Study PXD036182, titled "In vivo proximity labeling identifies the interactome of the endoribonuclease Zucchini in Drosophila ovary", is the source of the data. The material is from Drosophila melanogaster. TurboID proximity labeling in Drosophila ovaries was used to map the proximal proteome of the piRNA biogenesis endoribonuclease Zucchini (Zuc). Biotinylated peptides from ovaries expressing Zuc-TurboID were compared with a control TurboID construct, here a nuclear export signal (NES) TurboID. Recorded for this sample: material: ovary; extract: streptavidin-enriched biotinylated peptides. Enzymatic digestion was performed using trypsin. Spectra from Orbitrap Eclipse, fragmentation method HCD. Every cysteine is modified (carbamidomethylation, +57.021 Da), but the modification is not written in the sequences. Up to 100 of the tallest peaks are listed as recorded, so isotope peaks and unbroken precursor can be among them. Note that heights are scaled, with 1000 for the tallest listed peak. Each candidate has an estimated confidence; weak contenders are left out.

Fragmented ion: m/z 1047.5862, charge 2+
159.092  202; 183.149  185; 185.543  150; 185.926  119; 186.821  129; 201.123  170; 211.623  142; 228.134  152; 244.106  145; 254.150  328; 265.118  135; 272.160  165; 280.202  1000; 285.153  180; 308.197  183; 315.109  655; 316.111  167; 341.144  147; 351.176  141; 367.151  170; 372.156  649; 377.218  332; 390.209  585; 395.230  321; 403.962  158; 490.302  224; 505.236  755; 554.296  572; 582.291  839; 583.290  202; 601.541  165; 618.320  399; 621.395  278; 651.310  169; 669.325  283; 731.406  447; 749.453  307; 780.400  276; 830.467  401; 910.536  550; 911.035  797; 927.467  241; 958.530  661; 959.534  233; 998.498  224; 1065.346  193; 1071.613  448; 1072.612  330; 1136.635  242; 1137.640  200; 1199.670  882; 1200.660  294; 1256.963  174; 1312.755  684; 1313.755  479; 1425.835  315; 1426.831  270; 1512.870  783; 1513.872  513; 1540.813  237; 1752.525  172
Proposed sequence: (pyro)-QYPPISLLQLQVLIDTNR, probability 99%
Formula: C96H156N24O28 | Monoisotopic mass: 2093.1521 Da | Intensity explained: 66% | Backbone bonds with an ion: 13 of 17 | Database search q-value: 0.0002 | Protein: Large ribosomal subunit protein uL15m (mRpL15, Q8T9L3) | Residues whose order the peaks leave open: Q1-Y2, P4-I5, T16-R18
Assignments:
int IS 201.123
int QV 228.134
int PPI 308.197
b3 372.156
y3 390.209
int PPIS 395.230
y4 505.236
a5 554.296
b5 582.291
b5 isotope 583.290
y5 618.320
int PPISLL 621.395
b6-H2O 651.310
b6 669.325
y6 731.406
y7 830.467
y16++ 910.536
y16++ isotope 911.035
y8 958.530
y8 isotope 959.534
y9 1071.613
y9 isotope 1072.612
b10 1136.635
b10 isotope 1137.640
y10 1199.670
y11 1312.755
y11 isotope 1313.755
y12 1425.835
y12 isotope 1426.831
y13 1512.870
y13 isotope 1513.872
Likely also present: ASLYNAVTLAETQQLANLMLAFYKNNKN (3+), giving b3 272.160, y6 780.400, y7 927.467, y8 998.498